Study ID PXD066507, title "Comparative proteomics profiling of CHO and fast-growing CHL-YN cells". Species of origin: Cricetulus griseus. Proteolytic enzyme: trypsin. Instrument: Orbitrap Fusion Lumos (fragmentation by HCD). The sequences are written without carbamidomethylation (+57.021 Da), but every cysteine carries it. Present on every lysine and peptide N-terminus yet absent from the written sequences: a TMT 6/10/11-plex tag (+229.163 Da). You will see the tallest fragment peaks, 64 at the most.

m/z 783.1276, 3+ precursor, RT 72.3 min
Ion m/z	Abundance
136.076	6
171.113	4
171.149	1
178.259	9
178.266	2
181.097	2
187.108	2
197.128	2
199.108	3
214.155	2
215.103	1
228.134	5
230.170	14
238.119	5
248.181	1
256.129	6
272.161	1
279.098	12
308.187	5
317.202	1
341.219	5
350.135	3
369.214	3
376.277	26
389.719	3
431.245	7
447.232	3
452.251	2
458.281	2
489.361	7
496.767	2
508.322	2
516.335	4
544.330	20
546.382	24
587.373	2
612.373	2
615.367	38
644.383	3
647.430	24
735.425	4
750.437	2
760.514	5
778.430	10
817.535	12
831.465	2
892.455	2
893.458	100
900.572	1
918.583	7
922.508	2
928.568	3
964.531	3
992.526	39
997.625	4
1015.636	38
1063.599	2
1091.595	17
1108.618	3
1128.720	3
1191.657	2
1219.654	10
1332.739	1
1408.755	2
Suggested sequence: SNLAYDVVQLPTGLTGIK, possible, 50%; else SNIAYDVVQLPTGLTGIK, possible, 50%
I/L variants: identical fragment masses.
Precursor neutral mass: 2346.361 Da
Annotation under the best match: 136.076 [Imm-Y] | 171.113 [int GL] | 181.097 [int PT-H2O] | 187.108 [int DV-CO] | 199.108 [int PT] | 215.103 [int DV] | 228.134 [int NL] | 230.170 [cleaved tag] | 238.119 [int PTG-H2O] | 256.129 [int PTG] | 272.161 [int TGL] | 279.098 [int YD] | 317.202 [b_1] | 341.219 [int VQL] | 350.135 [int AYD] | 369.214 [int LPTG] | 376.277 [y_1] | 431.245 [b_2] | 489.361 [y_2] | 508.322 [y_8++] | 516.335 [a_3] | 544.330 [b_3] | 546.382 [y_3] | 587.373 [a_4] | 615.367 [b_4] | 647.430 [y_4] | 750.437 [a_5] | 760.514 [y_5] | 778.430 [b_5] | 817.535 [y_6] | 893.458 [b_6] | 900.572 [y_7-H2O] | 918.583 [y_7] | 964.531 [a_7] | 992.526 [b_7] | 997.625 [y_8-H2O] | 1015.636 [y_8] | 1063.599 [a_8] | 1091.595 [b_8] | 1128.720 [y_9] | 1191.657 [a_9] | 1219.654 [b_9] | 1332.739 [b_10]